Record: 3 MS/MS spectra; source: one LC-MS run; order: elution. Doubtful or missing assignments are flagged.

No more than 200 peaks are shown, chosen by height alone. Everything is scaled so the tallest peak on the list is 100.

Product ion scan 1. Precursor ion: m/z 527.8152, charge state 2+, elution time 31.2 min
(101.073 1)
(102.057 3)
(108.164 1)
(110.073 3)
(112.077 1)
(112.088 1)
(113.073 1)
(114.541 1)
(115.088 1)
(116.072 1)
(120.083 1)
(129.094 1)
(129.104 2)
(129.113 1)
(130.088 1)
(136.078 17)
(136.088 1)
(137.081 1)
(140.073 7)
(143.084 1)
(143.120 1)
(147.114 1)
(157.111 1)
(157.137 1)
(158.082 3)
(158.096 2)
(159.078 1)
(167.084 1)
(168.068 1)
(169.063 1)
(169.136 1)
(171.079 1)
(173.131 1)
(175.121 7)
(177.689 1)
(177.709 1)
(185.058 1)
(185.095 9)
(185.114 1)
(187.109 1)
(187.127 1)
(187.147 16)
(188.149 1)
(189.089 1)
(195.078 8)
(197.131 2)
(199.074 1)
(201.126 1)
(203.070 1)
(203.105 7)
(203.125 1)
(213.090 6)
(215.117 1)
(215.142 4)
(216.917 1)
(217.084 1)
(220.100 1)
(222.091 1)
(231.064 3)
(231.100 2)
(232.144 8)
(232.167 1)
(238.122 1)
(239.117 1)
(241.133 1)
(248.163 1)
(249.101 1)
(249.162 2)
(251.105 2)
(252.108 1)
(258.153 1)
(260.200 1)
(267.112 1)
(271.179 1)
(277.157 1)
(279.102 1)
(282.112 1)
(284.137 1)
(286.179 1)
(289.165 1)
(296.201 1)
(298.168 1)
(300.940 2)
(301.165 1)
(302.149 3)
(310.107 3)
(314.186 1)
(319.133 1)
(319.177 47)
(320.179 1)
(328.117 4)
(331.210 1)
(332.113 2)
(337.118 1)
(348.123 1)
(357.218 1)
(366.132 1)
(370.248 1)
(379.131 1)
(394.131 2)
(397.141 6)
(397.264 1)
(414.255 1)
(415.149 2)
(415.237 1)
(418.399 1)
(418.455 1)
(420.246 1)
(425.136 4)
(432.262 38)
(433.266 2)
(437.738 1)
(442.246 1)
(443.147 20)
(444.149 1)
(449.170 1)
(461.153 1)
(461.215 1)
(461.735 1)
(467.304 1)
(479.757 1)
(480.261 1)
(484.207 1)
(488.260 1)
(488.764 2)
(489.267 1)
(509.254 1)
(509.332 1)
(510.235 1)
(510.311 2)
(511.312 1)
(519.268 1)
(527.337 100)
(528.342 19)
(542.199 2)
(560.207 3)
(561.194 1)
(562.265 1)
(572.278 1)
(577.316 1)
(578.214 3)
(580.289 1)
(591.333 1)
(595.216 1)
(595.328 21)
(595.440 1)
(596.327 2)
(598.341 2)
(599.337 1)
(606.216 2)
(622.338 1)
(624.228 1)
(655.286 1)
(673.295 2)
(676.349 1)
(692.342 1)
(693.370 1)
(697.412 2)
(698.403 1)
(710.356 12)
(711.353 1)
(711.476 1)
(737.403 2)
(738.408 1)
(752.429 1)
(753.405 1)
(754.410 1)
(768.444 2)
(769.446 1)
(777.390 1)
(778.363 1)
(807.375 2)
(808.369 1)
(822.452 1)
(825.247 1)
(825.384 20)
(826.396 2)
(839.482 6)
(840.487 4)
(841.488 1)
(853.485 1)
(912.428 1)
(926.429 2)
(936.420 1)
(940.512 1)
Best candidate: TIAAVSNHLK at M+1 (prob. 0.55)
Matched peaks: immonium H (110.073); y1-H2O (129.104); y1-NH3 (130.088); y1 (147.114); a2 (187.147); a2+i (188.149); b2-H2O (197.131); b2 (215.142); y2 (260.200); b3 (286.179); b4 (357.218); y3 (397.264); y8^2 (420.246); y5 (598.341); y6 (697.412); y7 (768.444); y7+i (769.446); b8-NH3 (777.390); y8-NH3 (822.452); y8 (839.482); y8+i (840.487); y8+2i (841.488)

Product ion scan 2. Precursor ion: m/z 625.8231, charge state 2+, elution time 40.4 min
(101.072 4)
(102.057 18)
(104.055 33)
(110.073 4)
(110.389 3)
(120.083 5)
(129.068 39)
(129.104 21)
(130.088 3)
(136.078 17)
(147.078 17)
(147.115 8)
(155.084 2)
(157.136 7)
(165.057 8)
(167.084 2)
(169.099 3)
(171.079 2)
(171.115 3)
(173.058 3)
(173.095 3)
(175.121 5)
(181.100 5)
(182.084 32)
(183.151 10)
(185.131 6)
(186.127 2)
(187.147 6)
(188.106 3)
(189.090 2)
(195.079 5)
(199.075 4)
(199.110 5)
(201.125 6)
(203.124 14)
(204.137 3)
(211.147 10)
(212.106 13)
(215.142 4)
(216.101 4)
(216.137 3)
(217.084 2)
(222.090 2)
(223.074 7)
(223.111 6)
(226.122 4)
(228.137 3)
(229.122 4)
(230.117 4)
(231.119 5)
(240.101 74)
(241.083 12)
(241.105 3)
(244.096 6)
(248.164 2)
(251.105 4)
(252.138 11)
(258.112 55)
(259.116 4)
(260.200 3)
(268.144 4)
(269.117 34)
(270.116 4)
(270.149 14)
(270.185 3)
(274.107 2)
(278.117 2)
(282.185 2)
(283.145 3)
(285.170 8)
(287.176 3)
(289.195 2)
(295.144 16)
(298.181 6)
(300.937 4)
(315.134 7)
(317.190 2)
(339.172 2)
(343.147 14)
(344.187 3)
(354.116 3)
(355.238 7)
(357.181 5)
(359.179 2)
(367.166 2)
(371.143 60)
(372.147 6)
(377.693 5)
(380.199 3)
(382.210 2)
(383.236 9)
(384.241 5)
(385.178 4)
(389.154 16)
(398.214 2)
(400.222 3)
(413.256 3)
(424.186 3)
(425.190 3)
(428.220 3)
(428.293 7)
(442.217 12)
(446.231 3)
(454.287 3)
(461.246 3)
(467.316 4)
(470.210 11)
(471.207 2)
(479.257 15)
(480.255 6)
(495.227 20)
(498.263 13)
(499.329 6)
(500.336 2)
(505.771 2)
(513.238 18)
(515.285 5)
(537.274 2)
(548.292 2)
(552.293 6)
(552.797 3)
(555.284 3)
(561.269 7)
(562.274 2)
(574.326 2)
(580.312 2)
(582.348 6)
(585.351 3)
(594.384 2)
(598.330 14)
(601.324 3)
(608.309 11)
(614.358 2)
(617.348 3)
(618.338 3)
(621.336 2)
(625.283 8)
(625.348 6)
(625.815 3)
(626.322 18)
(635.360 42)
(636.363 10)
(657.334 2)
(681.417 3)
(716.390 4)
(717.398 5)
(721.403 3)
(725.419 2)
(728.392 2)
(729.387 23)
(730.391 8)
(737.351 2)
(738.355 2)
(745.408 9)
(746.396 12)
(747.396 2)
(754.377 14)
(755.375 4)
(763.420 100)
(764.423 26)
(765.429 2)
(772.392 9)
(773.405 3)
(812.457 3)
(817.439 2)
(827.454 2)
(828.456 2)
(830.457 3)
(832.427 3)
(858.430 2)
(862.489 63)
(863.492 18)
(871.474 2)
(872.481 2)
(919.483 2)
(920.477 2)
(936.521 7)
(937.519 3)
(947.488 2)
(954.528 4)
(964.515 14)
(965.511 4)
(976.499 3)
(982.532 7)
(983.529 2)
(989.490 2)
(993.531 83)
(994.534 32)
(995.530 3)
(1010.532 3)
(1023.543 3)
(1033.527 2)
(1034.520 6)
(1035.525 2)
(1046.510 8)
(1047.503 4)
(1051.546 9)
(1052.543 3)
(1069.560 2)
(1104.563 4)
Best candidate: EQMVQRPLSY (prob. 0.99)
PTMs: none; Molecular formula: C54H87N15O17S; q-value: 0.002; From protein: Protein translocase subunit SecA (secA, A0A2R7ZY25); Cleavage: one end was not made by the enzyme
Matched peaks: immonium Q (101.072); a1 (102.057); immonium M (104.055); immonium Y (136.078); y1 (182.084); internal-PL-CO (183.151); internal-LS (201.125); internal-MV-CO (203.124); internal-PL (211.147); internal-VQ (228.137); a2 (230.117); internal-MV (231.119); b2-H2O (240.101); b2-NH3 (241.083); b2-H2O+i (241.105); y2-H2O (251.105); b2 (258.112); b2+i (259.116); y2 (269.117); internal-QR (285.170); internal-PLS (298.181); internal-QMV (359.179); b3-H2O (371.143); b3-H2O+i (372.147); b6-H2O^2 (377.693); internal-VQR (384.241); b3 (389.154); internal-RPLS (454.287); y4-H2O (461.246); b4-H2O (470.210); y4 (479.257); internal-MVQR (515.285); y9-H2O^2 (552.293); y9-H2O^2+i (552.797); y5-H2O (617.348); y5-NH3 (618.338); y5 (635.360); y5+i (636.363); y6-H2O (745.408); y6-NH3 (746.396); y6-NH3+i (747.396); b6-H2O (754.377); b6-H2O+i (755.375); y6 (763.420); y6+i (764.423); y6+2i (765.429); b6 (772.392); y7 (862.489); y7+i (863.492); a8 (954.528); b8-H2O (964.515); b8-H2O+i (965.511); y8-NH3 (976.499); b8 (982.532); b8+i (983.529); y8 (993.531); y8+i (994.534); y8+2i (995.530); b9-H2O (1051.546); b9-H2O+i (1052.543); b9 (1069.560); y9-NH3 (1104.563)

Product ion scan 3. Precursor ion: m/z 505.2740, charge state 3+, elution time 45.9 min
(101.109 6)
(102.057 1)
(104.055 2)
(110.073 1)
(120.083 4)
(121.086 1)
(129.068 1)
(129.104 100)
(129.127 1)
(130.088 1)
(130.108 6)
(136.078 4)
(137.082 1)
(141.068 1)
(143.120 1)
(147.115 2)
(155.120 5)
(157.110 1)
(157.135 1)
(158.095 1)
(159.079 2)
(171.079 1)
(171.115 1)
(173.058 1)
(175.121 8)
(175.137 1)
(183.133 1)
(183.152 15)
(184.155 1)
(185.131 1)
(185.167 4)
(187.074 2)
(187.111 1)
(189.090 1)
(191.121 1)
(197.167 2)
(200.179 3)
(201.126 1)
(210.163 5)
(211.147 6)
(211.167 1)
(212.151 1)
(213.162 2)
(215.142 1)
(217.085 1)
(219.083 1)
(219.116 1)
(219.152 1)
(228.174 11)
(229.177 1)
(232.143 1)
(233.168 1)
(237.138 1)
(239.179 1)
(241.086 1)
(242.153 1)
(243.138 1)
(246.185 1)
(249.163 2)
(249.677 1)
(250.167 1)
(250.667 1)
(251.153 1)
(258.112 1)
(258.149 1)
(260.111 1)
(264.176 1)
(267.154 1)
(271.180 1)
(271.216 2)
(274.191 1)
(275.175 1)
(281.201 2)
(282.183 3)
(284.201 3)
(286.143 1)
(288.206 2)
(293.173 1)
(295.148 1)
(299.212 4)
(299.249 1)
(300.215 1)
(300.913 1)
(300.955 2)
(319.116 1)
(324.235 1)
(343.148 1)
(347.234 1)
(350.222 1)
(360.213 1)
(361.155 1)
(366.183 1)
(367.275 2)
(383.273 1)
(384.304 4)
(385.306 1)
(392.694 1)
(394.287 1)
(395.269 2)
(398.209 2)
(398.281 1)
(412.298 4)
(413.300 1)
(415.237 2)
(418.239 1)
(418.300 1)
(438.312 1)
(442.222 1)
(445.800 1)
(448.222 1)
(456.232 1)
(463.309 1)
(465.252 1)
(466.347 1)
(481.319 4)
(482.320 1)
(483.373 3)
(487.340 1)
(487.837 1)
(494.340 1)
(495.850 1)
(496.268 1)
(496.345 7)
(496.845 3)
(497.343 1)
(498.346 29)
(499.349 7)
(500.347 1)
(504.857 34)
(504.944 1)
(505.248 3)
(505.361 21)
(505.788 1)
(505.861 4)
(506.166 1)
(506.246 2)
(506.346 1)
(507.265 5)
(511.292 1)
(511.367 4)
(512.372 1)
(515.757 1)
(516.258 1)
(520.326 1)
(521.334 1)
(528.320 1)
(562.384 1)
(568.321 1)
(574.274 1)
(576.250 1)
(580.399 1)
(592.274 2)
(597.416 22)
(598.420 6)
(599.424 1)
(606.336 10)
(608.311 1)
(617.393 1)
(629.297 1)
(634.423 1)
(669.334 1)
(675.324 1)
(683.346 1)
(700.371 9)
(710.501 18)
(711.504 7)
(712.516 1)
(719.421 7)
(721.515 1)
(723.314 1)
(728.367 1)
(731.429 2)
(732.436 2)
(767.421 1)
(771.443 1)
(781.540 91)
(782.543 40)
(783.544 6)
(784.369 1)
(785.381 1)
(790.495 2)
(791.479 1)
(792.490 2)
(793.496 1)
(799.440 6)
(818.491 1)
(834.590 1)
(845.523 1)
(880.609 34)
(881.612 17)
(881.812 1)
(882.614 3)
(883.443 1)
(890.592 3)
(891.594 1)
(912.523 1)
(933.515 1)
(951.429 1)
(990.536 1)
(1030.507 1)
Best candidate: VILHVIDMSGSEGR at M+1 (prob. 0.50)
Matched peaks: immonium E (102.057); immonium M (104.055); immonium H (110.073); y1-H2O (157.110); y1-NH3 (158.095); y1 (175.121); a2 (185.167); b2 (213.162); y2 (232.143); y4 (448.222); b4 (463.309); b5 (562.384); y6-H2O (574.274); y6 (592.274); y7 (723.314); b7 (790.495); y9 (951.429)

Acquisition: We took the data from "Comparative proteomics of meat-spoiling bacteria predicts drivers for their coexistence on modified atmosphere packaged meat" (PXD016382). Conditions of this sample: material: bacterial cells; medium: meat simulation medium; time: exponential growth phase. Cleavage enzyme: trypsin. Instrument: Q Exactive HF-X (fragmentation by HCD).